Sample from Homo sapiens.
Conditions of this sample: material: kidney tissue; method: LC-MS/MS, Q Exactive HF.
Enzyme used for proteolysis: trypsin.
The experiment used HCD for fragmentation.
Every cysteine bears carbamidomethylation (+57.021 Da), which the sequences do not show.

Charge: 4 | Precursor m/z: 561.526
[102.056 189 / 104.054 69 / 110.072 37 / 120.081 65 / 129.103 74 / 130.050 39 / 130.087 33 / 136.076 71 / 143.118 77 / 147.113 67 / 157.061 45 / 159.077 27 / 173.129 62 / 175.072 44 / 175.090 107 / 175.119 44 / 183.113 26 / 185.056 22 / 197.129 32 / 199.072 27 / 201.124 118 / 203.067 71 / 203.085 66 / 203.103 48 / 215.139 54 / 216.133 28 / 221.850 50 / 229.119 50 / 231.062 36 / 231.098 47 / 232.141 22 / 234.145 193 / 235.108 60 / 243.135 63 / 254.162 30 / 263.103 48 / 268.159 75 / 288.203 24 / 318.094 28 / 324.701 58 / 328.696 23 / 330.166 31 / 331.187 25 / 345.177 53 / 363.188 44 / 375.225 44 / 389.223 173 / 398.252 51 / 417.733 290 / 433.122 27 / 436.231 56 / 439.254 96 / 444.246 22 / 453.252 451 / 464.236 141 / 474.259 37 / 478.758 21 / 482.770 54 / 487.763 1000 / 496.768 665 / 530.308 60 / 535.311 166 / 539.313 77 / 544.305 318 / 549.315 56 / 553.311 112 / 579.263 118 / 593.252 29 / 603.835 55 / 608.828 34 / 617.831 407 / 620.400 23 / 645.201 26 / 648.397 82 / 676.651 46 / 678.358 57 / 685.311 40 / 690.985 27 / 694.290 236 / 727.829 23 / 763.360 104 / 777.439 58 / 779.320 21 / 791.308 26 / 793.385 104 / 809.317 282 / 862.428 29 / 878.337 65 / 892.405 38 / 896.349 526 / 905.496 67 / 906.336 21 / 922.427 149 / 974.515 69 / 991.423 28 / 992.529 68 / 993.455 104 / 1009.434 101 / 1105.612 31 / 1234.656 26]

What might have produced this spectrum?
RQLHLEGASLELSDDDTESK
Posterior probability: 99%

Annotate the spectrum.
m/z 102.056: immonium E
m/z 110.072: immonium H
m/z 129.103: y1-H2O
m/z 130.087: y1-NH3
m/z 147.113: y1
m/z 159.077: int(AS)
m/z 173.129: int(SL-CO)
m/z 175.072: int(SD-CO)
m/z 183.113: int(SL-H2O)
m/z 185.056: int(SD-H2O)
m/z 201.124: int(SL)
m/z 203.067: int(SD)
m/z 203.103: int(TE-CO)
m/z 215.139: int(LE-CO)
m/z 216.133: y2-H2O
m/z 231.062: int(DD)
m/z 231.098: int(TE)
m/z 234.145: y2
m/z 243.135: int(LE)
m/z 268.159: b4^2
m/z 318.094: int(SDD)
m/z 324.701: b5^2
m/z 330.166: int(SLE)
m/z 345.177: y3-H2O
m/z 363.188: y3
m/z 389.223: b6^2
m/z 398.252: b3
m/z 417.733: b7^2
m/z 433.122: int(SDDD)
m/z 444.246: b8-H2O^2
m/z 453.252: b8^2
m/z 464.236: y4
m/z 487.763: b9-H2O^2
m/z 496.768: b9^2
m/z 535.311: b4
m/z 544.305: b10-H2O^2
m/z 553.311: b10^2
m/z 579.263: y5
m/z 608.828: b11-H2O^2
m/z 617.831: b11^2
m/z 620.400: a5
m/z 648.397: b5
m/z 694.290: y6
m/z 777.439: b6
m/z 791.308: y7-H2O
m/z 809.317: y7
m/z 878.337: y8-H2O
m/z 896.349: y8
m/z 905.496: b8
m/z 974.515: b9-H2O
m/z 991.423: y9-H2O
m/z 992.529: b9
m/z 1009.434: y9
m/z 1105.612: b10
m/z 1234.656: b11

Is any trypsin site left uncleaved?
1, after R1.

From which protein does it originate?
Myosin-10 (MYH10, P35580), residues 1944 to 1963.

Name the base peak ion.
The peak at m/z 487.763 is the ion b9-H2O^2, which here means the first 9 residues (RQLHLEGAS), charge 2+ after loss of water.